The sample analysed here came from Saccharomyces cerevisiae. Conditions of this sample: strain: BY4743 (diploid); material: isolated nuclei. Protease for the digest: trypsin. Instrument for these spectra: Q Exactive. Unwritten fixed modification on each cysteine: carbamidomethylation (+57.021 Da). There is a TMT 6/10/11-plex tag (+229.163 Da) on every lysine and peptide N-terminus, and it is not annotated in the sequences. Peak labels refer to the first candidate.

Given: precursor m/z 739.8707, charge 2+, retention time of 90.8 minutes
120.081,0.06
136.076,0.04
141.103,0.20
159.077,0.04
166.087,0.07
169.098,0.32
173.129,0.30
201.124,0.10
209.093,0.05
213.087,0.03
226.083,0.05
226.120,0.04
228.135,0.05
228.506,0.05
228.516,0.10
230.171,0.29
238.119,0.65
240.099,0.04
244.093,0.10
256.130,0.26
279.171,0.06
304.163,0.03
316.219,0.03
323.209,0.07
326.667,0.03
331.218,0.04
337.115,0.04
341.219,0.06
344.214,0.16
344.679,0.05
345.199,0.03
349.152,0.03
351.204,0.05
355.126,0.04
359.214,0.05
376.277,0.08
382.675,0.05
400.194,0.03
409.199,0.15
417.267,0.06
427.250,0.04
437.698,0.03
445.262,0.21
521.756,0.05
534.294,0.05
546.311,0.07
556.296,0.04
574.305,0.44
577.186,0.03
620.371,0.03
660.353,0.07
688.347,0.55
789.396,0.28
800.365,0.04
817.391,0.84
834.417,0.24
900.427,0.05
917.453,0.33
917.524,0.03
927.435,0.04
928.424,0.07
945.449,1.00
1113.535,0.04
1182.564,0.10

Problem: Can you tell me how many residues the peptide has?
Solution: 11 amino acid residues.

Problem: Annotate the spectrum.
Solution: immonium F 120.081 | int. PA-CO 141.103 | int. AS 159.077 | y1 166.087 | int. PA 169.098 | int. SI-CO 173.129 | int. SI 201.124 | int. EN-H2O 226.083 | int. QP 226.120 | intact tag 230.171 | int. PAS-H2O 238.119 | int. EN 244.093 | int. PAS 256.130 | y2 279.171 | a1 316.219 | b1 344.214 | a2 417.267 | b2-H2O 427.250 | b2 445.262 | y5 534.294 | a3 546.311 | b3-H2O 556.296 | b3 574.305 | a4 660.353 | b4 688.347 | a5 789.396 | b5-NH3 800.365 | b5 817.391 | a6 917.453 | b6-H2O 927.435 | b6-NH3 928.424 | b6 945.449 | b8 1113.535 | b9-H2O 1182.564

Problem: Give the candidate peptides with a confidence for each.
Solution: NTENEQPASIF
Match probability: 0.99

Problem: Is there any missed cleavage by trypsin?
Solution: Count: 0.